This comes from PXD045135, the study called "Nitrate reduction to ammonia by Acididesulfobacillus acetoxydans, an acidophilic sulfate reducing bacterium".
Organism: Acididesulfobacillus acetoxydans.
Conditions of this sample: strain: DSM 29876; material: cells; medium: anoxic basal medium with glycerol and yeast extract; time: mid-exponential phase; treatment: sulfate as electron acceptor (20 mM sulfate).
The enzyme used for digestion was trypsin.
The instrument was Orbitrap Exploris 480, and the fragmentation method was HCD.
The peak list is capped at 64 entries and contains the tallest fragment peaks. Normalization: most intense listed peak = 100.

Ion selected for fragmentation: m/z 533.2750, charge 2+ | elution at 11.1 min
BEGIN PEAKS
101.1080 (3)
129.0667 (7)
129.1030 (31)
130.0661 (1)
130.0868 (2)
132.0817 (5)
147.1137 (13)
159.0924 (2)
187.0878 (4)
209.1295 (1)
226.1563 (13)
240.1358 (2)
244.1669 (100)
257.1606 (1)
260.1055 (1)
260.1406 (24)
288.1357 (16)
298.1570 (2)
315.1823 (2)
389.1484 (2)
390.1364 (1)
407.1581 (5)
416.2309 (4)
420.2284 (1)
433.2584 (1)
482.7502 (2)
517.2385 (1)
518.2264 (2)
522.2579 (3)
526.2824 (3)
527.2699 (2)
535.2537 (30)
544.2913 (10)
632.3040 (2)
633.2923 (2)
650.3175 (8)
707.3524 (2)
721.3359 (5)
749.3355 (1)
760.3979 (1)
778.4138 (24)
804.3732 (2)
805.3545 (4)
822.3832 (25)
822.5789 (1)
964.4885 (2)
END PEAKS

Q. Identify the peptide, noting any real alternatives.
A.
1. TWKQYDPK (secure)

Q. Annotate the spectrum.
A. immonium K = 101.1080, y1-H2O = 129.1030, y1-NH3 = 130.0868, y1 = 147.1137, immonium W = 159.0924, y2-H2O = 226.1563, y2 = 244.1669, int. KQ = 257.1606, a2 = 260.1406, b2 = 288.1357, int. WK = 315.1823, int. QYD = 407.1581, b3 = 416.2309, int. KQY = 420.2284, y7(2+) = 482.7502, y4 = 522.2579, b4-H2O = 526.2824, int. KQYD = 535.2537, b4 = 544.2913, y5-H2O = 632.3040, y5-NH3 = 633.2923, y5 = 650.3175, b5 = 707.3524, y6-H2O = 760.3979, y6 = 778.4138, b6-H2O = 804.3732, b6-NH3 = 805.3545, b6 = 822.3832, y7 = 964.4885